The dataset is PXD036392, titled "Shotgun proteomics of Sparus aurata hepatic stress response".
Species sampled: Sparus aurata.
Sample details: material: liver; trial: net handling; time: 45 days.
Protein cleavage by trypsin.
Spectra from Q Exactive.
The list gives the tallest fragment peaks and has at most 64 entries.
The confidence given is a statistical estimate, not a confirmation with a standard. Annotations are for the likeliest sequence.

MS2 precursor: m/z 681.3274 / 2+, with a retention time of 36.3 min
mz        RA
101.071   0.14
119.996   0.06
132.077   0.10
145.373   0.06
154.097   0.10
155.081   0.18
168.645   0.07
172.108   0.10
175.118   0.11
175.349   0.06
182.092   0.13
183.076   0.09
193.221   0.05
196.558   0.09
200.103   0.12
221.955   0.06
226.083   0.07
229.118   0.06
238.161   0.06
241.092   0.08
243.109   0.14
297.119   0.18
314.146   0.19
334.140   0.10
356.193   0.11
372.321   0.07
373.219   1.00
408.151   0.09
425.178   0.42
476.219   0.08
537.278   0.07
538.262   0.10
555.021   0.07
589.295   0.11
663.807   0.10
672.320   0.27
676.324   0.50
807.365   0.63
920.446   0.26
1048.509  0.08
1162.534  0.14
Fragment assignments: {"y1": 175.118, "y3": 373.219, "y5": 589.295, "y6": 676.324, "y7": 807.365, "y8": 920.446, "y9": 1048.509, "b2": 200.103, "b3": 314.146, "y3-NH3": 356.193, "b2-H2O": 182.092, "b2-NH3": 183.076, "b3-NH3": 297.119, "b4-NH3": 425.178, "b5-H2O": 537.278, "b5-NH3": 538.262, "a1": 101.071, "a2": 172.108, "precursor-H2O^2": 672.320, "internal NQ": 243.109}
Peptide: QANQLMSTDPTR (almost certain, 99%)
Monoisotopic mass: 1360.6405 Da; Error: -0.2 ppm; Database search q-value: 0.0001; Protein match: Urocanate hydratase (UROC1, A0A671W113); Protein's organism: Sparus aurata; Neutral mass: 1360.640 Da; Residues the ladder does not order: Q1-A2, T8-D9, P10-T11